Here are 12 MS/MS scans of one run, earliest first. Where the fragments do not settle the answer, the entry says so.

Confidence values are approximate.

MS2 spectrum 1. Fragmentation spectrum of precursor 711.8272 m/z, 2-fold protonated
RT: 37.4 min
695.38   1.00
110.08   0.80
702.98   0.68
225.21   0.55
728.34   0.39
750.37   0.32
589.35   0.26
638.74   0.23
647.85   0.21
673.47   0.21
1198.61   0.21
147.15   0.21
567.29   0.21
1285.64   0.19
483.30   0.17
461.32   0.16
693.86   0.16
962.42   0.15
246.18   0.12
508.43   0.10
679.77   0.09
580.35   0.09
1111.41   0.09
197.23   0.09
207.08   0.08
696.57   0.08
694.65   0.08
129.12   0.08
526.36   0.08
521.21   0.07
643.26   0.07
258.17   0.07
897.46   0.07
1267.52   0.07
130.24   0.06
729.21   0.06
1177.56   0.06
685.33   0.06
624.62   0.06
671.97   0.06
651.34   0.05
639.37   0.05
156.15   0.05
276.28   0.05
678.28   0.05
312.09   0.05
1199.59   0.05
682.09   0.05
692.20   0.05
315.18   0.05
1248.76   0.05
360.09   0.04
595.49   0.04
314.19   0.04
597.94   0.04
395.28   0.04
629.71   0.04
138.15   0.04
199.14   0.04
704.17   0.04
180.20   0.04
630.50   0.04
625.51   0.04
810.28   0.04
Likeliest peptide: HSSTISDPDTNVK plus a sodium ion in place of a proton (+21.982 Da), site not determined
Reliability: 90%
Matched peaks:
* 129.12 = y1-H2O+
* 147.15 = y1+
* 197.23 = a2+
* 207.08 = b2-H2O+
* 225.21 = b2+
* 246.18 = y2+
* 312.09 = b3+
* 395.28 = b4-H2O+
* 461.32 = y4+
* 508.43 = b5-H2O+
* 526.36 = b5+
* 580.35 = y5-H2O+
* 589.35 = b11++
* 638.74 = b12++
* 643.26 = y12++
* 678.28 = y6-NH3+
* 695.38 = y6+
* 696.57 = y6+ iso1
* 702.98 = prec-H2O++
* 728.34 = b7+
* 729.21 = b7+ iso1
* 810.28 = y7+
* 897.46 = y8+
* 962.42 = b9+
* 1111.41 = y10+
* 1177.56 = b11+
* 1198.61 = y11+
* 1199.59 = y11+ iso1
* 1267.52 = y12-H2O+
* 1285.64 = y12+

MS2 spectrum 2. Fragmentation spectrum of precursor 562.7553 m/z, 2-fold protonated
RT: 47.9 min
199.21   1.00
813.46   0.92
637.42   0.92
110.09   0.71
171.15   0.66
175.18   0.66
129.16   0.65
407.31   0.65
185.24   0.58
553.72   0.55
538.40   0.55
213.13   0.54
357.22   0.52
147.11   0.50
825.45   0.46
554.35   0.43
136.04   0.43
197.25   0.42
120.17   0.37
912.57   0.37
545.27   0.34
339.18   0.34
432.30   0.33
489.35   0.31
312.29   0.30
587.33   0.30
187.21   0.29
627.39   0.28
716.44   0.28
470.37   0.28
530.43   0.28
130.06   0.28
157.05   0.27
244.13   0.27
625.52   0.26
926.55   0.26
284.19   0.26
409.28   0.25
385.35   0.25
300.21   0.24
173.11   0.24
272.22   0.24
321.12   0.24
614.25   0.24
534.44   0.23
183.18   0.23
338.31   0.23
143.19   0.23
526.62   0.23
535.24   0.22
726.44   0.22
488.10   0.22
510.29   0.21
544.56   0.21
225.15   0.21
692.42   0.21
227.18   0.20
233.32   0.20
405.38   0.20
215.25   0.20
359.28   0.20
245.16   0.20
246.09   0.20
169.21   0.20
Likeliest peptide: [Delta:H(2)C(2)]-EGSGMVEFSR
Reliability: 85%
Competing matches: none of these (15%)
Modifications: an acetaldehyde adduct on the N-terminus
Precursor error: -0.7 ppm
Matched peaks:
* 120.17 = immonium F
* 175.18 = y1+
* 185.24 = a2+
* 213.13 = b2+
* 272.22 = a3+
* 300.21 = b3+
* 339.18 = b4-H2O+
* 357.22 = b4+
* 409.28 = y3+
* 488.10 = b5+
* 538.40 = y4+
* 553.72 = prec-H2O++
* 587.33 = b6+
* 637.42 = y5+
* 716.44 = b7+
* 825.45 = y7+
* 912.57 = y8+

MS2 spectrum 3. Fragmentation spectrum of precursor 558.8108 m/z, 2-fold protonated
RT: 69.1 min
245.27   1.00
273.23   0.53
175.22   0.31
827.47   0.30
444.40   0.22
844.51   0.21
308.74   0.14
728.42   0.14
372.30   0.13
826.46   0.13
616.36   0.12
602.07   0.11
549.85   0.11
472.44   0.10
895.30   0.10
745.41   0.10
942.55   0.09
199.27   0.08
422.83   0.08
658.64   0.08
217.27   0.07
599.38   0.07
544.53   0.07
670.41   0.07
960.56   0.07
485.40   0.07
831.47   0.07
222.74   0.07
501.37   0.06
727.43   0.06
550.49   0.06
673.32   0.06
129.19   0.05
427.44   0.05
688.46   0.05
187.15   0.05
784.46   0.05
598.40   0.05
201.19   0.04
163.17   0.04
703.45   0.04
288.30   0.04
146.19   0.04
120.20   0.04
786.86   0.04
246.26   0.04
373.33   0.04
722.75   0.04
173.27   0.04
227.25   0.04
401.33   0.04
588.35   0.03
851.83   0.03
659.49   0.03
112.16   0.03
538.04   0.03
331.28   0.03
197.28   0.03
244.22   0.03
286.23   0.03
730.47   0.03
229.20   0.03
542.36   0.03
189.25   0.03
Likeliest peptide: [Delta:H(2)C(2)]-FVVEGDLRR
Reliability: 85%
Competing matches: none of these (15%)
Modifications: an acetaldehyde adduct on the N-terminus
Precursor error: -1.5 ppm
Matched peaks:
* 120.20 = immonium F
* 146.19 = a1+
* 175.22 = y1+
* 245.27 = a2+
* 273.23 = b2+
* 308.74 = y5++
* 331.28 = y2+
* 372.30 = b3+
* 422.83 = y7++
* 444.40 = y3+
* 472.44 = y8++
* 501.37 = b4+
* 542.36 = y4-NH3+
* 549.85 = prec-H2O++
* 598.40 = y5-H2O+
* 599.38 = y5-NH3+
* 616.36 = y5+
* 673.32 = b6+
* 727.43 = y6-H2O+
* 728.42 = y6-NH3+
* 745.41 = y6+
* 826.46 = y7-H2O+
* 827.47 = y7-NH3+
* 844.51 = y7+
* 942.55 = b8+

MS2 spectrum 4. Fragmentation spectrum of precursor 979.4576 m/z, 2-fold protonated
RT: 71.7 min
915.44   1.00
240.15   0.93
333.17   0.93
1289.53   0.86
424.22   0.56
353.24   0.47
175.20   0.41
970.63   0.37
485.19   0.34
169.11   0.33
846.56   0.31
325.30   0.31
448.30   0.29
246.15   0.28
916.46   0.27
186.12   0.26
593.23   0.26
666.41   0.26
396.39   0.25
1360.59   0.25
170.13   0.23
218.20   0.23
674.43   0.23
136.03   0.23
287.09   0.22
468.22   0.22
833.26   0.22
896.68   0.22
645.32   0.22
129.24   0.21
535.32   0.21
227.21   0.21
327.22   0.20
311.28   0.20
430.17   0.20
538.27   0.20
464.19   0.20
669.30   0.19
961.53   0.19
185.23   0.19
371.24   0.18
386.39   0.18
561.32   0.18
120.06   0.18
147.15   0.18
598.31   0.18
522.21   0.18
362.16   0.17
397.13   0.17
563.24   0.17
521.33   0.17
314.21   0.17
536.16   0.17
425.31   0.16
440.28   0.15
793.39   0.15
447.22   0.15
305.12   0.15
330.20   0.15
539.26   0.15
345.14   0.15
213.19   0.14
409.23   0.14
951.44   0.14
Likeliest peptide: NMPAALAPC[Carbamidomethyl]ENDLLN[Deamidated]GTR
Reliability: 95%
Modifications: carbamidomethylation on C9 and deamidation on N15
Molecular formula: C80H132N24O29S2
Precursor error: -1.4 ppm
Matched peaks:
* 175.20 = y1+
* 218.20 = a2+
* 246.15 = b2+
* 333.17 = y3+
* 397.13 = b4-NH3+
* 430.17 = y4-H2O+
* 448.30 = y4+
* 468.22 = b5-NH3+
* 485.19 = b5+
* 561.32 = y5+
* 598.31 = b6+
* 645.32 = y11++
* 669.30 = b7+
* 674.43 = y6+
* 970.63 = prec-H2O++
* 1289.53 = y11+
* 1360.59 = y12+

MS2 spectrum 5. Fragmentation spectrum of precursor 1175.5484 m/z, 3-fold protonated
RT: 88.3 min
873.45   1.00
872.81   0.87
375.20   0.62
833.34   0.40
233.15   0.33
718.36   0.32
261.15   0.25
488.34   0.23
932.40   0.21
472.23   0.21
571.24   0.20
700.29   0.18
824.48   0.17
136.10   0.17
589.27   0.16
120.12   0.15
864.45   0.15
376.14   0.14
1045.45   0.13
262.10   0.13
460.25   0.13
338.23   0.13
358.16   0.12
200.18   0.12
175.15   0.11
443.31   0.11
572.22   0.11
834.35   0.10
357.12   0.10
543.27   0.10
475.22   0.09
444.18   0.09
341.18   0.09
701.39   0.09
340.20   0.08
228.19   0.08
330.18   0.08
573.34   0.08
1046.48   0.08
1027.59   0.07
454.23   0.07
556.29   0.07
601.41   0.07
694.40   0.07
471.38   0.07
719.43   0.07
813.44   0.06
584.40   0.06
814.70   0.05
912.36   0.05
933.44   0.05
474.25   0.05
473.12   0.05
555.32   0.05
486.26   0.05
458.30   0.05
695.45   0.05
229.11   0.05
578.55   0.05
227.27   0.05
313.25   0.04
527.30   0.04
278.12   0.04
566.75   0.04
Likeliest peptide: LFNLLENNQSQSN[Deamidated]GGYPPYNVELVDENHYR
Reliability: 50%
Competing matches: LFNLLEN[Deamidated]NQSQSNGGYPPYNVELVDENHYR (15%); LFNLLENN[Deamidated]QSQSNGGYPPYNVELVDENHYR (15%); LFNLLENNQ[Deamidated]SQSNGGYPPYNVELVDENHYR (5%); none of these (15%)
Too few site-determining ions to place the modification firmly.
Matched peaks (best match):
* 120.12 = immonium F
* 136.10 = immonium Y
* 175.15 = y1+
* 233.15 = a2+
* 261.15 = b2+
* 338.23 = y2+
* 357.12 = b3-H2O+
* 358.16 = b3-NH3+
* 375.20 = b3+
* 376.14 = b3+ iso1
* 460.25 = a4+
* 475.22 = y3+
* 488.34 = b4+
* 571.24 = y4-H2O+
* 584.40 = b5-NH3+
* 589.27 = y4+
* 601.41 = b5+
* 694.40 = y11++
* 700.29 = y5-H2O+
* 701.39 = y5-H2O+ iso1
* 718.36 = y5+
* 719.43 = y5+ iso1
* 824.48 = y13++
* 833.34 = y6+
* 834.35 = y6+ iso1
* 872.81 = y14++
* 932.40 = y7+
* 933.44 = y7+ iso1
* 1027.59 = y8-H2O+
* 1045.45 = y8+
* 1046.48 = y8+ iso1

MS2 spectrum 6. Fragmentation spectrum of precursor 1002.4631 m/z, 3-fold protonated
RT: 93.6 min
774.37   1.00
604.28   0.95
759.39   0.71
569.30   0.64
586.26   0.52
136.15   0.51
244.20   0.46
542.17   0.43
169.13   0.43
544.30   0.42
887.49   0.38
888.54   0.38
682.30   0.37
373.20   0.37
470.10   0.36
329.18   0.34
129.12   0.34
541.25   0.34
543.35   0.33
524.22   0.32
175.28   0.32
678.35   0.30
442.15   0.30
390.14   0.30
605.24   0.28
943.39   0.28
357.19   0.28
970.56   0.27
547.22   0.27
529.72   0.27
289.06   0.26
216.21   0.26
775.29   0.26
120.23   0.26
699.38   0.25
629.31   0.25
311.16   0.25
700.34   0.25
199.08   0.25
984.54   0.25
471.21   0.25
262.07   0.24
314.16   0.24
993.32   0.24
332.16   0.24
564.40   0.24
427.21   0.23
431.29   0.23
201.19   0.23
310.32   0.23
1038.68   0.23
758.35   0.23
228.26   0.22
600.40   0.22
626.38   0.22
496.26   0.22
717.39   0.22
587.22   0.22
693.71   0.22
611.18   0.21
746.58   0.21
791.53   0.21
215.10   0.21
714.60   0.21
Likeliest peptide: C[Carbamidomethyl]DNPVLIMGDM[Oxidation]NISPTDLDIGIGEENR selected as M+1
Reliability: 60%
Competing matches: C[Carbamidomethyl]DNPVLIM[Oxidation]GDMNISPTDLDIGIGEENR selected as M+1 (40%)
Too few site-determining ions to place the modification firmly.
Matched peaks (best match):
* 175.28 = y1+
* 289.06 = y2+
* 390.14 = b3+
* 547.22 = y4+
* 586.26 = b5+
* 604.28 = y5+
* 605.24 = y5+ iso1
* 682.30 = b6-NH3+
* 699.38 = b6+
* 717.39 = y6+
* 758.35 = y14++
* 774.37 = y7+
* 775.29 = y7+ iso1
* 887.49 = y8+
* 943.39 = b8+
* 984.54 = y9-H2O+

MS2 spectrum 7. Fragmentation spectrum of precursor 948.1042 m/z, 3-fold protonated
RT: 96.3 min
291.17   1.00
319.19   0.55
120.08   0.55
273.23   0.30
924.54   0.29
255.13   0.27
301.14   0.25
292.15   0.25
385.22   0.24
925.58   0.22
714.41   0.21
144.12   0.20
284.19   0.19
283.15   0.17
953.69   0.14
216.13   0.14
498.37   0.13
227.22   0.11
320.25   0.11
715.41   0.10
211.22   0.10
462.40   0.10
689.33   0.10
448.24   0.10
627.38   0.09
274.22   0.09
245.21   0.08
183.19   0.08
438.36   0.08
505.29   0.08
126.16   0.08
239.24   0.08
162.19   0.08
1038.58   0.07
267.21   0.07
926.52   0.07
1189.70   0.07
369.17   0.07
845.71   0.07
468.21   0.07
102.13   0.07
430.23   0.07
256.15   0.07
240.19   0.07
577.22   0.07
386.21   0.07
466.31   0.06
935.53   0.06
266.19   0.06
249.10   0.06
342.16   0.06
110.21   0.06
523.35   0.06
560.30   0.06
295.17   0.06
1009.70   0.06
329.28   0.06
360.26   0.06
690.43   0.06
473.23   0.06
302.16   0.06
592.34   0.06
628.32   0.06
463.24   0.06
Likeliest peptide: [Acetyl]-EFFGSSQLSQFM[Oxidation]DQNNPLSEITHK
Reliability: 80%
Competing matches: none of these (20%)
Matched peaks:
* 110.21 = immonium H
* 120.08 = immonium F
* 144.12 = a1+
* 266.19 = y2-H2O+
* 267.21 = y2-NH3+
* 284.19 = y2+
* 291.17 = a2+
* 301.14 = b2-H2O+
* 319.19 = b2+
* 385.22 = y3+
* 386.21 = y3+ iso1
* 448.24 = b3-H2O+
* 466.31 = b3+
* 498.37 = y4+
* 505.29 = b4-H2O+
* 523.35 = b4+
* 592.34 = b5-H2O+
* 627.38 = y5+
* 689.33 = y12-H2O++
* 714.41 = y6+
* 715.41 = y6+ iso1
* 924.54 = y8+
* 925.58 = y8+ iso1
* 1009.70 = y17++
* 1038.58 = y9+

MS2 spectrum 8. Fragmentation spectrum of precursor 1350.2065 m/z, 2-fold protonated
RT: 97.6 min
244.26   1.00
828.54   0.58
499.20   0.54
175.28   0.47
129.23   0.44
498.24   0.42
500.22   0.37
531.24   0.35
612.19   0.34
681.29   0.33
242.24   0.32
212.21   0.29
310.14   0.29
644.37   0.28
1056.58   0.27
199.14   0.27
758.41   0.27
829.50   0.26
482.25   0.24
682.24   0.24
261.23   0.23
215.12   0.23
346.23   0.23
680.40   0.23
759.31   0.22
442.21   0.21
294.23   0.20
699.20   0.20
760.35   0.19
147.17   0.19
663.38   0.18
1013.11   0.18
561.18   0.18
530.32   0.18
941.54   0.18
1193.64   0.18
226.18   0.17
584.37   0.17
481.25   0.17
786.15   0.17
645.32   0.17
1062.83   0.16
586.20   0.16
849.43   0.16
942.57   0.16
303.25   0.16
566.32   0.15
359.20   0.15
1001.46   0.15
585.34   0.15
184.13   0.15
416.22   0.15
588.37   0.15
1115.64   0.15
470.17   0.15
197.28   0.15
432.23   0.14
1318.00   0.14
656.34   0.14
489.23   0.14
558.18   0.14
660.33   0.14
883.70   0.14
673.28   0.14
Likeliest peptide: VVFLESPGSITM[Oxidation]EVHDIPSIVSAVR selected as M+1
Reliability: 98%
Modifications: oxidation on M12
Molecular formula: C120H196N30O38S
Matched peaks:
* 175.28 = y1+
* 199.14 = b2+
* 346.23 = b3+
* 432.23 = y4+
* 531.24 = y5+
* 588.37 = b5+
* 644.37 = y6+
* 828.54 = y8+
* 829.50 = b8+
* 941.54 = y9+
* 1056.58 = y10+
* 1193.64 = y11+

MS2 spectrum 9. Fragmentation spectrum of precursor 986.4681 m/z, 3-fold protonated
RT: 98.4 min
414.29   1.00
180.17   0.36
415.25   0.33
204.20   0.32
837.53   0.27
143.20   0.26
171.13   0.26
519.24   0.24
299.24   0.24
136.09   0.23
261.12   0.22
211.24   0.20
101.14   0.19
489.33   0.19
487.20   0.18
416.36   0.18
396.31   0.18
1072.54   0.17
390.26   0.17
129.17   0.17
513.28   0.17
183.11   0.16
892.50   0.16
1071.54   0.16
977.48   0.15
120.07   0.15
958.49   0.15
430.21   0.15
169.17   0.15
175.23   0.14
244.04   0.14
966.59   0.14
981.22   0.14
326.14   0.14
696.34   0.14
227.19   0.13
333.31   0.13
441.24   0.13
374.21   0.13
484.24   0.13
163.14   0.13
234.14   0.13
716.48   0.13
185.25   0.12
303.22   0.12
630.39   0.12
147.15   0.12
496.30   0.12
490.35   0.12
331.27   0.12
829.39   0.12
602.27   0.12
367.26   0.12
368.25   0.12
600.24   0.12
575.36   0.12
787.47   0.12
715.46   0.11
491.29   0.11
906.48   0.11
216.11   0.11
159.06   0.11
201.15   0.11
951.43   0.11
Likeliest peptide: LM[Oxidation]EEISYNASDLHGQNITIDAEYVSK selected as M+1
Reliability: 85%
Competing matches: none of these (15%)
Modifications: oxidation on M2
Molecular formula: C127H198N32O47S
Matched peaks:
* 129.17 = y1-H2O+
* 136.09 = immonium Y
* 147.15 = y1+
* 216.11 = y2-H2O+
* 234.14 = y2+
* 261.12 = b2+
* 333.31 = y3+
* 390.26 = b3+
* 496.30 = y4+
* 519.24 = b4+
* 696.34 = y6+
* 906.48 = y8-H2O+
* 966.59 = b17++
* 981.22 = y18++

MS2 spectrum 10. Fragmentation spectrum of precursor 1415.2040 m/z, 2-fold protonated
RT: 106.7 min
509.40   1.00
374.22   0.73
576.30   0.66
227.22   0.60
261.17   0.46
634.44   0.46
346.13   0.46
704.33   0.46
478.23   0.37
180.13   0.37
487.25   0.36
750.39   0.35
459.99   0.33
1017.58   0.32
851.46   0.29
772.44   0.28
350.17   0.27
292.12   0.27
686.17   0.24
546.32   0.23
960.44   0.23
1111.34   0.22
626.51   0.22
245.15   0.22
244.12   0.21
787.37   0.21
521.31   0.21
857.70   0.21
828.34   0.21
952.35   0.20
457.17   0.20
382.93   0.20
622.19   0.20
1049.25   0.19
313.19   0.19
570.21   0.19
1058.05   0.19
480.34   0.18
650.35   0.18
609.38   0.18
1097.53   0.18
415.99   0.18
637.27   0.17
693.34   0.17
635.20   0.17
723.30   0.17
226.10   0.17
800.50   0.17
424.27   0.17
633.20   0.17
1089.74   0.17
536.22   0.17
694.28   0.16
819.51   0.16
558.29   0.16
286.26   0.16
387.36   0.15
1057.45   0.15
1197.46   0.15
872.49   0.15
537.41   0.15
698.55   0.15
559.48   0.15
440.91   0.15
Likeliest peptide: LM[Dioxidation]PEFWQFPTVSM[Oxidation]GLGPIGAIYQAK
Reliability: 20%
Competing matches: LMPEFW[Dioxidation]QFPTVSM[Oxidation]GLGPIGAIYQAK (10%); none of these (70%)
Too few site-determining ions to place the modification firmly.
Matched peaks (best match):
* 346.13 = y3+ or a3+
* 374.22 = b3+
* 509.40 = y4+
* 622.19 = y5+ or a5+
* 650.35 = b5+
* 693.34 = y6+
* 750.39 = y7+
* 960.44 = y9+
* 1017.58 = y10+
* 1111.34 = b8+

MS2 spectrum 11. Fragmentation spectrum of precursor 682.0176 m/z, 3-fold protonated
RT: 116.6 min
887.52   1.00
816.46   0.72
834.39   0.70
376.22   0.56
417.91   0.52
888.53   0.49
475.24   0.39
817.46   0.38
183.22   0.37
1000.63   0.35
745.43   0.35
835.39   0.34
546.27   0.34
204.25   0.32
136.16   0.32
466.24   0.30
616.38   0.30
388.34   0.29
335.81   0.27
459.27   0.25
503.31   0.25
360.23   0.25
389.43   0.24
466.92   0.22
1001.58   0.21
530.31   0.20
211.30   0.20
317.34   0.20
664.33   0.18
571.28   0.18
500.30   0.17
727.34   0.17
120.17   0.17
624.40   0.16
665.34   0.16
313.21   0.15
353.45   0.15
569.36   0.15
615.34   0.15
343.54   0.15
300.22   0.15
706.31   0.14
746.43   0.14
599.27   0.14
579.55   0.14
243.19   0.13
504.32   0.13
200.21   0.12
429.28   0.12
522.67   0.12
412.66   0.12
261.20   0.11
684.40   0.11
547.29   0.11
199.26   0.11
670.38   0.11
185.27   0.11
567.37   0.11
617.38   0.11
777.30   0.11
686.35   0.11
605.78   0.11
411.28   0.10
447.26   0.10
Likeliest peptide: [Acetyl]-FADVAC[Carbamidomethyl]AGPLLAAELDALGK
Reliability: 85%
Competing matches: none of these (15%)
Modifications: acetylation on the N-terminus and carbamidomethylation on C6
Molecular formula: C91H146N22O29S
Precursor error: -1.8 ppm
Matched peaks:
* 120.17 = immonium F
* 204.25 = y2+
* 243.19 = b2-H2O+
* 261.20 = b2+
* 300.22 = y3-NH3+
* 317.34 = y3+
* 376.22 = b3+
* 388.34 = y4+
* 447.26 = a4+
* 475.24 = b4+
* 503.31 = y5+
* 546.27 = b5+
* 547.29 = b5+ iso1
* 579.55 = b11++
* 605.78 = b12-H2O++ or y12++
* 616.38 = y6+
* 617.38 = y6+ iso1
* 670.38 = y14++
* 706.31 = b6+
* 745.43 = y7+
* 746.43 = y7+ iso1
* 777.30 = b7+
* 816.46 = y8+
* 817.46 = y8+ iso1
* 834.39 = b8+
* 835.39 = b8+ iso1
* 887.52 = y9+
* 888.53 = y9+ iso1
* 1000.63 = y10+
* 1001.58 = y10+ iso1

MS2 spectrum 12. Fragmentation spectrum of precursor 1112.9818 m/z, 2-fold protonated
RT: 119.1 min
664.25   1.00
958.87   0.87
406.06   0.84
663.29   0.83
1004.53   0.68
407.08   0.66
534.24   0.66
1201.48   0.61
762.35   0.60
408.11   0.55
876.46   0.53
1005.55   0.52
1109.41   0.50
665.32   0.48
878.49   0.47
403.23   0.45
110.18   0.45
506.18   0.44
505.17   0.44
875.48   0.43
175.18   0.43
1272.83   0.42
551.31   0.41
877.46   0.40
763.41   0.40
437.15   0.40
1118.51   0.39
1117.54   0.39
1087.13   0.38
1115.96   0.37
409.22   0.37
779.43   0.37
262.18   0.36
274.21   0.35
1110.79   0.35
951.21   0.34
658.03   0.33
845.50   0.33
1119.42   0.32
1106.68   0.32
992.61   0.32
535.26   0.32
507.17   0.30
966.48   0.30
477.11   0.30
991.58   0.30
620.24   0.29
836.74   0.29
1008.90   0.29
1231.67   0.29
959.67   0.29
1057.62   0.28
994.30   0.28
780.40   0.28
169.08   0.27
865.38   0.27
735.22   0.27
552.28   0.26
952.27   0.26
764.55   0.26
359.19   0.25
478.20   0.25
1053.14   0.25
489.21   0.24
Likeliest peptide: no reliable match

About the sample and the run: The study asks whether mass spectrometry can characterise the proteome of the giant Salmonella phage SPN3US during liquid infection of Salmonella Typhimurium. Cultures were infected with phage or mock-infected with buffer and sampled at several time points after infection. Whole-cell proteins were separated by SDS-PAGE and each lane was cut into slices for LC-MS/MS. Experimental condition: organism: Salmonella enterica serovar Typhimurium; material: cells; medium: M9CA medium with glucose. The peptides come from proteins digested with trypsin. The measurements were made on Orbitrap Fusion Lumos. Fragment masses are of low resolution, good to about 0.5 m/z.